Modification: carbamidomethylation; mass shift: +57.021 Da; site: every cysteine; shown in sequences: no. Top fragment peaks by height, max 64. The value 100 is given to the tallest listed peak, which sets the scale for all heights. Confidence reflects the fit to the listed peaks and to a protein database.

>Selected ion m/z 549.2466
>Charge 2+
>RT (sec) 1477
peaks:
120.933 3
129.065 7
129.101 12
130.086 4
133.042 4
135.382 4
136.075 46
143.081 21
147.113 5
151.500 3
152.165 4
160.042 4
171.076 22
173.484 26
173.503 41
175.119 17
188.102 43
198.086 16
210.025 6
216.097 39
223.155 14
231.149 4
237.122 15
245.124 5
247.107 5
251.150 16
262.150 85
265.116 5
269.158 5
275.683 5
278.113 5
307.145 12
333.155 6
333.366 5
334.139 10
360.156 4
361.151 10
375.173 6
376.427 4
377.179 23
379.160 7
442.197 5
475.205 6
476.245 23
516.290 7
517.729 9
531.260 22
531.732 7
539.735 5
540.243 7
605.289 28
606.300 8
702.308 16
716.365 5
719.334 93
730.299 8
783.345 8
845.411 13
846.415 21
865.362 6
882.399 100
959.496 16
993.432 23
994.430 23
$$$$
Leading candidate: NTYNEVDSR
ID confidence: near certain, 99%
Formula: C44H68N14O19 | From protein: WD repeat- and FYVE domain-containing protein 4 (Wdfy4, E9Q2M9) | Residues: 1298-1306 | Neutral mass: 1096.479 Da | Order not fixed by the main ion series: N1-T2
Identified fragments:
136.075  Imm-Y
175.119  y1
188.102  a2
198.086  b2-18
216.097  b2
237.122  int. TY-28
245.124  y2-17
247.107  int. TY-18
262.150  y2
265.116  int. TY
278.113  int. YN
361.151  b3-18
377.179  y3
379.160  b3
476.245  y4
540.243  precursor-18^2+
605.289  y5
702.308  y6-17
719.334  y6
865.362  y7-17
882.399  y7

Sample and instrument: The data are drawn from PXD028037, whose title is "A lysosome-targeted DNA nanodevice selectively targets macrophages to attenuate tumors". The material is from Mus musculus. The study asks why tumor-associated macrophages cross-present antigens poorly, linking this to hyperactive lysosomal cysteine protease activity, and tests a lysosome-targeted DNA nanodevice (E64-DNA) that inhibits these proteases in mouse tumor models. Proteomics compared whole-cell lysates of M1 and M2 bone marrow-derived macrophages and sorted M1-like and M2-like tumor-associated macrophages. Digested with trypsin. Run on Orbitrap Fusion Lumos, fragmented with HCD.